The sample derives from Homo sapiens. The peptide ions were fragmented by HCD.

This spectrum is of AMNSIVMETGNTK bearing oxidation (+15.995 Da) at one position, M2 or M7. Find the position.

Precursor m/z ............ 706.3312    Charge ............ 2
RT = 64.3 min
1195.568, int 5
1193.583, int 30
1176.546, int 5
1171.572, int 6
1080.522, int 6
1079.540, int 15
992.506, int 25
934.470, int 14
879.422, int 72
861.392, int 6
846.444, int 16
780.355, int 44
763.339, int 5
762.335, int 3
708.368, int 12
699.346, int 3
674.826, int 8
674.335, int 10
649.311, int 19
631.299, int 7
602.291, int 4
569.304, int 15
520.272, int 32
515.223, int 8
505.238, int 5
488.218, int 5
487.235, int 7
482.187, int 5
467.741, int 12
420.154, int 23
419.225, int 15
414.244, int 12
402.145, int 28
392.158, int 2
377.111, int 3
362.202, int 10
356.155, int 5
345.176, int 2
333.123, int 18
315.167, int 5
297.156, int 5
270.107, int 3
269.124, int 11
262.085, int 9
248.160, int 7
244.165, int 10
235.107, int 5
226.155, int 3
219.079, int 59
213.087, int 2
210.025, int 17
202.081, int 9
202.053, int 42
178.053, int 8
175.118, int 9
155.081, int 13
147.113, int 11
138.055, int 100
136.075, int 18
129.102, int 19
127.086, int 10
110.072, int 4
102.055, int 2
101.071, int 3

M2 is the site: AM[+15.9949]NSIVMETGNTK. b2 at 219.079, y7 at 780.355 and y8 at 879.422 can be matched with the modification on M2, but not with it on M7.

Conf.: firm, 99%
Annotated peaks: imm E at 102.055; y1-H2O at 129.102; y1 at 147.113; b2-CH4SO at 155.081; internal NS at 202.081; b2 at 219.079; y2 at 248.160; internal M[+15.9949]N at 262.085; b3-CH4SO at 269.124; internal NSI-H2O at 297.156; internal NSI at 315.167; b3 at 333.123; y3-NH3 at 345.176; b4-CH4SO at 356.155; y3 at 362.202; a4 at 392.158; b4-H2O at 402.145; y4 at 419.225; b4 at 420.154; b5-H2O at 515.223; y5 at 520.272; y6-H2O at 631.299; y6 at 649.311; precursor-CH4SO++ at 674.335; b7-CH4SO at 699.346; y7 at 780.355; y8 at 879.422; y9 at 992.506; y10 at 1079.540; y11-NH3 at 1176.546; y11 at 1193.583